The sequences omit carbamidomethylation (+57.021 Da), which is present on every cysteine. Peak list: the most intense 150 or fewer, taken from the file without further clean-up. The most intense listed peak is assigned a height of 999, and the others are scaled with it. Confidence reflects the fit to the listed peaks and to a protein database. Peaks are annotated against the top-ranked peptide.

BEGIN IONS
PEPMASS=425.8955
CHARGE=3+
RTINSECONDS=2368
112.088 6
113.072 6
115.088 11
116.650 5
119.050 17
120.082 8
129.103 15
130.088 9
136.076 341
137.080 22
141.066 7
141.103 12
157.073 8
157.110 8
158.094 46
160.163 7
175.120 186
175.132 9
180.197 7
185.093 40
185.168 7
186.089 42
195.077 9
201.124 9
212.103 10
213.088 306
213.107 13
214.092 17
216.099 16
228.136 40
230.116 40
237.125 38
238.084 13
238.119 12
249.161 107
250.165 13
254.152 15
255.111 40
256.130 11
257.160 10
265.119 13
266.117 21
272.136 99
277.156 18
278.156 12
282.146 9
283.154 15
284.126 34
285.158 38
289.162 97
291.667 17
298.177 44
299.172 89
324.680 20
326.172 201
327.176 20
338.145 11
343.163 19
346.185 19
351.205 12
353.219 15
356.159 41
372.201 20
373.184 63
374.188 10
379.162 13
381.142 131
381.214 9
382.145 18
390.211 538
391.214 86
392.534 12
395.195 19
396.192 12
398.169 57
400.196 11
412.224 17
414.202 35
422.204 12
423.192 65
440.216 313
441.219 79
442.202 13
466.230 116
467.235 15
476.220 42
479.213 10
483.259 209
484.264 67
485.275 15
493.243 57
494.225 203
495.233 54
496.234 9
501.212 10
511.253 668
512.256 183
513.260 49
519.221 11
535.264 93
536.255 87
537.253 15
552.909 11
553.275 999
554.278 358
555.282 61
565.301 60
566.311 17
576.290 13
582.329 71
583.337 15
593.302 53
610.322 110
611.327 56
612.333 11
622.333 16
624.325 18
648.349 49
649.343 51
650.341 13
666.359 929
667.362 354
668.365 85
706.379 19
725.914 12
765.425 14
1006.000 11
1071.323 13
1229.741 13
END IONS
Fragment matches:
y1+: 175.120
y2+: 289.162
y3+: 390.211
y4+: 553.275
y5+: 666.359
y6+: 765.425
b2+: 213.088
b3+: 326.172
b4+: 440.216
b5+: 511.253
b6+: 610.322
y1-H2O+: 157.110
y1-NH3+: 158.094
y2-NH3+: 272.136
y3-H2O+: 372.201
y3-NH3+: 373.184
y4-H2O+: 535.264
y5-H2O+: 648.349
y5-H2O++: 324.680
b2-H2O+: 195.077
b4-H2O+: 422.204
b4-NH3+: 423.192
b5-H2O+: 493.243
b5-NH3+: 494.225
b7-NH3+: 706.379
a2+: 185.093
a3+: 298.177
a5+: 483.259
a6+: 582.329
int NA: 186.089
int TN: 216.099
int LN: 228.136
int YT-CO: 237.125
int LY-CO: 249.161
int YT: 265.119
int LY: 277.156
int NAV: 285.158
int LNA: 299.172
int DLN: 343.163
int YTN: 379.162
int DLNA: 414.202
immonium R-NH3: 112.088
immonium Y: 136.076
immonium Y isotope: 137.080
b2+ isotope: 214.092
int LY-CO isotope: 250.165
b3+ isotope: 327.176
y3-NH3+ isotope: 374.188
y3+ isotope: 391.214
b4+ isotope: 441.219
a5+ isotope: 484.264
b5-NH3+ isotope: 495.233
b5-NH3+ 2nd isotope: 496.234
b5+ isotope: 512.256
b5+ 2nd isotope: 513.260
y4+ isotope: 554.278
y4+ 2nd isotope: 555.282
a6+ isotope: 583.337
b6+ isotope: 611.327
b6+ 2nd isotope: 612.333
y5+ isotope: 667.362
y5+ 2nd isotope: 668.365
Peptide: PDLNAVLYTNR
Chance of being right: 99%
Chemical formula: C56H90N16O18
Calculated mass: 1274.6619 Da
Matched intensity: 85%
Backbone bonds with an ion: 9 of 10
Species: Homo sapiens
Neutral mass: 1274.665 Da
Stretches of unproven order: P1-D2

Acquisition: The sample was taken from Homo sapiens. The spectra were recorded with HCD fragmentation.